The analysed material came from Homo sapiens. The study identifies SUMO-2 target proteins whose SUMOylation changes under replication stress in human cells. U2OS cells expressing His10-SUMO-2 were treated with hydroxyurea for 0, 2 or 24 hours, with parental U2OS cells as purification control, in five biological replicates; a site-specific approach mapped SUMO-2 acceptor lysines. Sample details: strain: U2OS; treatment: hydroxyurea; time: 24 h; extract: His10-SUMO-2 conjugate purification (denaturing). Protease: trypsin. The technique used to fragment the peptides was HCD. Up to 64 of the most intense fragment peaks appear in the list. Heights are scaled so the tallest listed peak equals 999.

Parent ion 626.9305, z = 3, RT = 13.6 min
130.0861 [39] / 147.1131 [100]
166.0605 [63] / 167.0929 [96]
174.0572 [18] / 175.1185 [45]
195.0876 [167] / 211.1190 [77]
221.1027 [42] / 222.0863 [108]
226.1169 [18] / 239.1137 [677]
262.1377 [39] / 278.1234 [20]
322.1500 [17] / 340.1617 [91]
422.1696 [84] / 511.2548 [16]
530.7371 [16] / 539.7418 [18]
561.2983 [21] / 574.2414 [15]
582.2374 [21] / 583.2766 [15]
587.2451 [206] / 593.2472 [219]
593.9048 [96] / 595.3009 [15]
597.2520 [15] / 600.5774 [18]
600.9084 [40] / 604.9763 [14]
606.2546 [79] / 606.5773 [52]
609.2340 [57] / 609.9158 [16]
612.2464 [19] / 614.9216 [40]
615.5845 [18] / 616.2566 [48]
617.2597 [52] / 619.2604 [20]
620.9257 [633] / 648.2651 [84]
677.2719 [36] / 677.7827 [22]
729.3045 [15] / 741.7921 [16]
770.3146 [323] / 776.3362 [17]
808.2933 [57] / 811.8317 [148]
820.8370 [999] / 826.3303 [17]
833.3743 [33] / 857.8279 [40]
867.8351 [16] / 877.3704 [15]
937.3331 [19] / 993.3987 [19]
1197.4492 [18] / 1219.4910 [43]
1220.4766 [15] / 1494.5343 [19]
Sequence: THTGERPYEC[Carbamidomethyl]PEC[Carbamidomethyl]DK
Probability: 99%
Other contenders: none in contention
Calculated monoisotopic mass: 1877.7672 Da
Mass error: +1.3 ppm
Species: Homo sapiens
Assigned peaks: 147.1131 -> y1+, 262.1377 -> y2+, 422.1696 -> y3+, 648.2651 -> y5+, 808.2933 -> y6+, 937.3331 -> y7+, 1197.4492 -> y9+, 677.2719 -> y10++, 741.7921 -> y11++, 770.3146 -> y12++, 820.8370 -> y13++, 593.2472 -> y14+++, 239.1137 -> b2+, 340.1617 -> b3+, 616.2566 -> b10++, 729.3045 -> b12++, 130.0861 -> y1-NH3+, 811.8317 -> y13-H2O++, 221.1027 -> b2-H2O+, 322.1500 -> b3-H2O+, 857.8279 -> b14-H2O++, 211.1190 -> a2+, 620.9257 -> precursor-H2O+++